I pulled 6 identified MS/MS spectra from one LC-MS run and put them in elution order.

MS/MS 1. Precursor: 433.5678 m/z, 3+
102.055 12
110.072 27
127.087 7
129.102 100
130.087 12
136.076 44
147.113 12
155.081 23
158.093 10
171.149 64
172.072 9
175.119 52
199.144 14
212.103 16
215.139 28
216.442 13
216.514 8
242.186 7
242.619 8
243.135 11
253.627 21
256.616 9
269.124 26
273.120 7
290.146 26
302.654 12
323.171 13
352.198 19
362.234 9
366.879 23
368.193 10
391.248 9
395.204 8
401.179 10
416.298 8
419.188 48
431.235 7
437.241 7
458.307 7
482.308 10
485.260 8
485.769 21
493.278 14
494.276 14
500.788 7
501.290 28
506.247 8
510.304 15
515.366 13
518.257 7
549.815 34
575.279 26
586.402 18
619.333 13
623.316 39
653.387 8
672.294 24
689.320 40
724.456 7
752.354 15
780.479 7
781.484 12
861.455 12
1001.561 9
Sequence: KIPNGVNGVEDR via the M+1 peak (probable, 90%)
Fragment ions:
102.055 12 Imm-E
110.072 27 ?
127.087 7 ?
129.102 100 ?
130.087 12 ?
136.076 44 ?
147.113 12 ?
155.081 23 ?
158.093 10 y1-NH3
171.149 64 ?
172.072 9 ?
175.119 52 y1
199.144 14 ?
212.103 16 ?
215.139 28 ?
216.442 13 ?
216.514 8 ?
242.186 7 b2
242.619 8 ?
243.135 11 ?
253.627 21 ?
256.616 9 ?
269.124 26 int PNG
273.120 7 y2-NH3
290.146 26 y2
302.654 12 ?
323.171 13 ?
352.198 19 ?
362.234 9 ?
366.879 23 ?
368.193 10 int PNGV
391.248 9 ?
395.204 8 ?
401.179 10 y3-H2O
416.298 8 ?
419.188 48 y3
431.235 7 ?
437.241 7 ?
458.307 7 ?
482.308 10 a5
485.260 8 ?
485.769 21 ?
493.278 14 b5-NH3
494.276 14 ?
500.788 7 ?
501.290 28 ?
506.247 8 ?
510.304 15 b5
515.366 13 ?
518.257 7 y4
549.815 34 ?
575.279 26 y5
586.402 18 ?
619.333 13 ?
623.316 39 ?
653.387 8 ?
672.294 24 y6-NH3
689.320 40 y6
724.456 7 ?
752.354 15 ?
780.479 7 ?
781.484 12 ?
861.455 12 ?
1001.561 9 ?
Probable second peptide in the scan: VVPGYGHAVLRK (3+, m/z 432.59): y1 147.113, b2 199.144, y3 416.298, y4 515.366, y5 586.402, y7 780.479

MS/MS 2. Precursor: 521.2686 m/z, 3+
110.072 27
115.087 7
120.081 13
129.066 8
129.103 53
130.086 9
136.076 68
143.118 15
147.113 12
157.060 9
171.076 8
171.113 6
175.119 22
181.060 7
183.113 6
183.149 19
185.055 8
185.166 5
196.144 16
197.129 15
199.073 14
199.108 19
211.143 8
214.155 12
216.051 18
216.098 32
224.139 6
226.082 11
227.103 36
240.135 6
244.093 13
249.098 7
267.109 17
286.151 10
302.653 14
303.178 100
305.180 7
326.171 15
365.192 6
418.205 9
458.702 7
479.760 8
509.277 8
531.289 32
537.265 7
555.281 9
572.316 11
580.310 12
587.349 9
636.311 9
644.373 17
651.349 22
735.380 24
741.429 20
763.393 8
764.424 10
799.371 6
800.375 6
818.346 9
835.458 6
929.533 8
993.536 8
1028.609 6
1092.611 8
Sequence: NEPEVGTAIAASM(ox)KK (confident, 99%)
Mass error: +1.4 ppm
Fragment ions:
110.072 27 ?
115.087 7 ?
120.081 13 ?
129.066 8 ?
129.103 53 y1-H2O
130.086 9 y1-NH3
136.076 68 ?
143.118 15 ?
147.113 12 y1
157.060 9 ?
171.076 8 ?
171.113 6 ?
175.119 22 ?
181.060 7 ?
183.113 6 ?
183.149 19 ?
185.055 8 ?
185.166 5 ?
196.144 16 ?
197.129 15 ?
199.073 14 ?
199.108 19 ?
211.143 8 ?
214.155 12 ?
216.051 18 ?
216.098 32 a2
224.139 6 ?
226.082 11 b2-H2O
227.103 36 ?
240.135 6 ?
244.093 13 b2
249.098 7 ?
267.109 17 ?
286.151 10 ?
302.653 14 ?
303.178 100 ?
305.180 7 ?
326.171 15 ?
365.192 6 ?
418.205 9 ?
458.702 7 ?
479.760 8 ?
509.277 8 y4
531.289 32 ?
537.265 7 ?
555.281 9 ?
572.316 11 ?
580.310 12 y5
587.349 9 y6-CH4SO
636.311 9 ?
644.373 17 ?
651.349 22 y6
735.380 24 ?
741.429 20 ?
763.393 8 ?
764.424 10 y7
799.371 6 ?
800.375 6 ?
818.346 9 ?
835.458 6 ?
929.533 8 y10-CH4SO
993.536 8 y10
1028.609 6 y11-CH4SO
1092.611 8 y11

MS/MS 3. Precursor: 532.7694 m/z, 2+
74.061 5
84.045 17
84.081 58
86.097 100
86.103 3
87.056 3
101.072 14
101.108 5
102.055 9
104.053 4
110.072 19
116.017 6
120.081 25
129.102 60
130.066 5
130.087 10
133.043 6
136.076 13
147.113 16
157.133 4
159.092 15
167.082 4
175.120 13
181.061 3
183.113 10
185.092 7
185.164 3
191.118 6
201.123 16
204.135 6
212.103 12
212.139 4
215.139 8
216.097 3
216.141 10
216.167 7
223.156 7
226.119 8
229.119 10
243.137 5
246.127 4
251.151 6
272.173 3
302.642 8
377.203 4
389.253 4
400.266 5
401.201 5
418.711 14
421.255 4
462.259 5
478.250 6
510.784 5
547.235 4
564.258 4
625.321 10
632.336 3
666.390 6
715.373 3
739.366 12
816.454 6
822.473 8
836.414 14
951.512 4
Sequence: IDPNFTTEK (confident, 99%)
Mass error: +5.3 ppm
Fragment ions:
74.061 5 Imm-T
84.045 17 Imm-E-H2O
84.081 58 Imm-K-NH3
86.097 100 Imm-L/I
86.103 3 ?
87.056 3 Imm-N
101.072 14 ?
101.108 5 Imm-K
102.055 9 Imm-E
104.053 4 ?
110.072 19 ?
116.017 6 ?
120.081 25 Imm-F
129.102 60 y1-H2O
130.066 5 ?
130.087 10 y1-NH3
133.043 6 ?
136.076 13 ?
147.113 16 y1
157.133 4 ?
159.092 15 ?
167.082 4 ?
175.120 13 ?
181.061 3 ?
183.113 10 ?
185.092 7 ?
185.164 3 ?
191.118 6 ?
201.123 16 a2
204.135 6 ?
212.103 12 ?
212.139 4 ?
215.139 8 ?
216.097 3 ?
216.141 10 ?
216.167 7 ?
223.156 7 ?
226.119 8 ?
229.119 10 b2
243.137 5 ?
246.127 4 ?
251.151 6 ?
272.173 3 ?
302.642 8 ?
377.203 4 y3
389.253 4 ?
400.266 5 ?
401.201 5 ?
418.711 14 y7²⁺
421.255 4 ?
462.259 5 ?
478.250 6 y4
510.784 5 ?
547.235 4 ?
564.258 4 ?
625.321 10 y5
632.336 3 ?
666.390 6 ?
715.373 3 ?
739.366 12 y6
816.454 6 ?
822.473 8 ?
836.414 14 y7
951.512 4 ?

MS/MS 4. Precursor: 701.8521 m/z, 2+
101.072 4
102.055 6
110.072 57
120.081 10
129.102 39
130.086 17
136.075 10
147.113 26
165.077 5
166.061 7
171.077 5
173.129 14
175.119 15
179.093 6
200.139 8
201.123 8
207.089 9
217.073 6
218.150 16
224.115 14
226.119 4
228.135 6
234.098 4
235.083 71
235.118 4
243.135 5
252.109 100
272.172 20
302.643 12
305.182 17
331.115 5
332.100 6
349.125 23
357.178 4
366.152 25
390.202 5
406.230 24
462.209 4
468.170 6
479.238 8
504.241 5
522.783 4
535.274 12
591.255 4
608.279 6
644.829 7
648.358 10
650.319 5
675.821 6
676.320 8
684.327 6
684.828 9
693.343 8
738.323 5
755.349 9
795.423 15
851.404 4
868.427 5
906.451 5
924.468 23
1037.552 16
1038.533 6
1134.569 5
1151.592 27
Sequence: NHNIEFLETSAK (confident, 99%)
Mass error: +0.6 ppm
Fragment ions:
101.072 4 ?
102.055 6 Imm-E
110.072 57 Imm-H
120.081 10 Imm-F
129.102 39 y1-H2O
130.086 17 y1-NH3
136.075 10 ?
147.113 26 y1
165.077 5 ?
166.061 7 ?
171.077 5 ?
173.129 14 ?
175.119 15 ?
179.093 6 ?
200.139 8 y2-H2O
201.123 8 y2-NH3
207.089 9 ?
217.073 6 ?
218.150 16 y2
224.115 14 a2
226.119 4 ?
228.135 6 int NI
234.098 4 b2-H2O
235.083 71 b2-NH3
235.118 4 ?
243.135 5 int IE
252.109 100 b2
272.172 20 ?
302.643 12 ?
305.182 17 y3
331.115 5 ?
332.100 6 ?
349.125 23 b3-NH3
357.178 4 int NIE
366.152 25 b3
390.202 5 int IEF
406.230 24 y4
462.209 4 b4-NH3
468.170 6 ?
479.238 8 b4
504.241 5 ?
522.783 4 ?
535.274 12 y5
591.255 4 b5-NH3
608.279 6 b5
644.829 7 y11²⁺
648.358 10 y6
650.319 5 ?
675.821 6 ?
676.320 8 ?
684.327 6 ?
684.828 9 ?
693.343 8 p-NH3²⁺
738.323 5 b6-NH3
755.349 9 b6
795.423 15 y7
851.404 4 b7-NH3
868.427 5 b7
906.451 5 y8-H2O
924.468 23 y8
1037.552 16 y9
1038.533 6 ?
1134.569 5 y10-NH3
1151.592 27 y10

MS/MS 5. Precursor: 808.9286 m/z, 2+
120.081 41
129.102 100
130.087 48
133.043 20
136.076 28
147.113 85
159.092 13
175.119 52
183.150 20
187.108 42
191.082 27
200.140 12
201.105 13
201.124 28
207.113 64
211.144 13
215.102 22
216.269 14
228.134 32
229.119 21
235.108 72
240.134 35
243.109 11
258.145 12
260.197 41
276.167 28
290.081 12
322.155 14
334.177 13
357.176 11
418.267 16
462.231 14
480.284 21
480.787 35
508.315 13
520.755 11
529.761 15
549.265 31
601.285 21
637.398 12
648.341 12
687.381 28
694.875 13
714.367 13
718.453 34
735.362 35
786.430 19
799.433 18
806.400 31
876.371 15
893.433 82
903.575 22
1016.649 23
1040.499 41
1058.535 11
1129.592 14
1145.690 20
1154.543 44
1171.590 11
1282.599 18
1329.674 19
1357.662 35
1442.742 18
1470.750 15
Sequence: VEC(cam)EAMRPLISAIK (probable, 90%)
Mass error: +0.0 ppm
Fragment ions:
120.081 41 ?
129.102 100 y1-H2O
130.087 48 y1-NH3
133.043 20 Imm-C(cam)
136.076 28 ?
147.113 85 y1
159.092 13 ?
175.119 52 ?
183.150 20 ?
187.108 42 ?
191.082 27 ?
200.140 12 ?
201.105 13 ?
201.124 28 a2
207.113 64 ?
211.144 13 ?
215.102 22 ?
216.269 14 ?
228.134 32 ?
229.119 21 b2
235.108 72 ?
240.134 35 ?
243.109 11 ?
258.145 12 ?
260.197 41 y2
276.167 28 ?
290.081 12 ?
322.155 14 ?
334.177 13 ?
357.176 11 ?
418.267 16 y4
462.231 14 ?
480.284 21 ?
480.787 35 ?
508.315 13 ?
520.755 11 ?
529.761 15 ?
549.265 31 ?
601.285 21 ?
637.398 12 ?
648.341 12 ?
687.381 28 ?
694.875 13 y12²⁺
714.367 13 ?
718.453 34 ?
735.362 35 ?
786.430 19 ?
799.433 18 ?
806.400 31 ?
876.371 15 b7
893.433 82 ?
903.575 22 ?
1016.649 23 ?
1040.499 41 ?
1058.535 11 ?
1129.592 14 ?
1145.690 20 ?
1154.543 44 ?
1171.590 11 ?
1282.599 18 ?
1329.674 19 a12
1357.662 35 b12
1442.742 18 a13
1470.750 15 b13
Probable second peptide in the scan: DVEKELGKPITFLK (2+, m/z 808.97): b2 215.102, y4 508.315, b5 601.285, b6 714.367, y6 718.453, y9 1016.649, y10 1145.690

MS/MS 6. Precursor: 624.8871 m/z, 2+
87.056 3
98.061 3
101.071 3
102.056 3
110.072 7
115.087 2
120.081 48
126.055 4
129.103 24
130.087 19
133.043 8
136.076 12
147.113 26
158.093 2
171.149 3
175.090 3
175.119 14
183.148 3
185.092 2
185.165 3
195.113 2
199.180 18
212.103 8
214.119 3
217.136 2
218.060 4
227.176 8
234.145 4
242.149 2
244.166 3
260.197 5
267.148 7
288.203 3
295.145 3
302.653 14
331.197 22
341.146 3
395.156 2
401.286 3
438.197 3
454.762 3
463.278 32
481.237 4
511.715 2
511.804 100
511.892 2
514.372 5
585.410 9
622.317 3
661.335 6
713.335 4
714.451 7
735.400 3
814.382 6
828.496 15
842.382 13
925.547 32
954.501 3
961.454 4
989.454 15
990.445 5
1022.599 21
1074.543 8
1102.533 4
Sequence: ILPPNEALLLR (confident, 99%)
Mass error: -0.4 ppm
Fragment ions:
87.056 3 Imm-N
98.061 3 ?
101.071 3 ?
102.056 3 Imm-E
110.072 7 ?
115.087 2 ?
120.081 48 ?
126.055 4 ?
129.103 24 ?
130.087 19 ?
133.043 8 ?
136.076 12 ?
147.113 26 ?
158.093 2 y1-NH3
171.149 3 ?
175.090 3 ?
175.119 14 y1
183.148 3 ?
185.092 2 ?
185.165 3 ?
195.113 2 int PP
199.180 18 a2
212.103 8 int PN
214.119 3 ?
217.136 2 ?
218.060 4 ?
227.176 8 b2
234.145 4 ?
242.149 2 ?
244.166 3 ?
260.197 5 ?
267.148 7 ?
288.203 3 y2
295.145 3 ?
302.653 14 ?
331.197 22 ?
341.146 3 int PNE
395.156 2 ?
401.286 3 y3
438.197 3 int PPNE
454.762 3 y8-NH3²⁺
463.278 32 y8²⁺
481.237 4 ?
511.715 2 ?
511.804 100 y9²⁺
511.892 2 ?
514.372 5 y4
585.410 9 y5
622.317 3 int PPNEAL
661.335 6 ?
713.335 4 ?
714.451 7 y6
735.400 3 b7
814.382 6 ?
828.496 15 y7
842.382 13 ?
925.547 32 y8
954.501 3 ?
961.454 4 ?
989.454 15 ?
990.445 5 ?
1022.599 21 y9
1074.543 8 ?
1102.533 4 ?

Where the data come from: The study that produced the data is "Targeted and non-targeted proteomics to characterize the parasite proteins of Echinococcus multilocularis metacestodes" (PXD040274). Species: Echinococcus multilocularis. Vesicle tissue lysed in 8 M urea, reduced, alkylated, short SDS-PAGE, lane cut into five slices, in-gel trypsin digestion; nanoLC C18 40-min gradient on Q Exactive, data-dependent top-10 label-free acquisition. Enzyme: trypsin. Fragmentation was done with HCD.